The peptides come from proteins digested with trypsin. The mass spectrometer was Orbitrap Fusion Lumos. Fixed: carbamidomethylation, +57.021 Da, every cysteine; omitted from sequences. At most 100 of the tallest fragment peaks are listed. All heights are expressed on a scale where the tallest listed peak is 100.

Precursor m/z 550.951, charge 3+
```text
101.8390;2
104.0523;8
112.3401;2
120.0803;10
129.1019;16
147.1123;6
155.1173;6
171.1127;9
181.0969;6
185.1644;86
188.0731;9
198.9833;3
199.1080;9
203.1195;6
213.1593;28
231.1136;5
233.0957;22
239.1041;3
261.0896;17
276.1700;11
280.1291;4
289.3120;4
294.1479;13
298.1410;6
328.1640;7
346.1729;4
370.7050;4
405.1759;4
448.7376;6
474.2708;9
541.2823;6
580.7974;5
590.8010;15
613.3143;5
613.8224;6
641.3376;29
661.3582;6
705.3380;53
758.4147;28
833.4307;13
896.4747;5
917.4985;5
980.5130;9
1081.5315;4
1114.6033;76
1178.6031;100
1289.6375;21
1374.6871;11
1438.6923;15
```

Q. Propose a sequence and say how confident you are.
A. LVMEPTFKPWQM[+15.9949]K
Assignment confidence: 99%

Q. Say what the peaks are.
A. imm. M (104.0523), imm. F (120.0803), y1-H2O (129.1019), y1 (147.1123), internal PT-CO (171.1127), internal PT-H2O (181.0969), a2 (185.1644), internal PT (199.1080), internal VM-CO (203.1195), b2 (213.1593), internal VM (231.1136), internal ME-CO (233.0957), internal ME (261.0896), internal FK (276.1700), y2 (294.1479), internal PTF-H2O (328.1640), internal PTF (346.1729), y3-NH3 (405.1759), internal PTFK (474.2708), y8^2 (541.2823), y9-H2O^2 (580.7974), y5-CH4SO (641.3376), y5 (705.3380), y6 (833.4307), y7 (980.5130), y9-CH4SO (1114.6033), y9 (1178.6031), y10-H2O (1289.6375), y11-CH4SO (1374.6871), y11 (1438.6923)

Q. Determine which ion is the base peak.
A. Assignment for m/z 1178.6031: y9, i.e. the last 9 residues (PTFKPWQMK), charge 1+.

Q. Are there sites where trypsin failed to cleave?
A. Missed sites: 0.

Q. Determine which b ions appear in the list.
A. b2.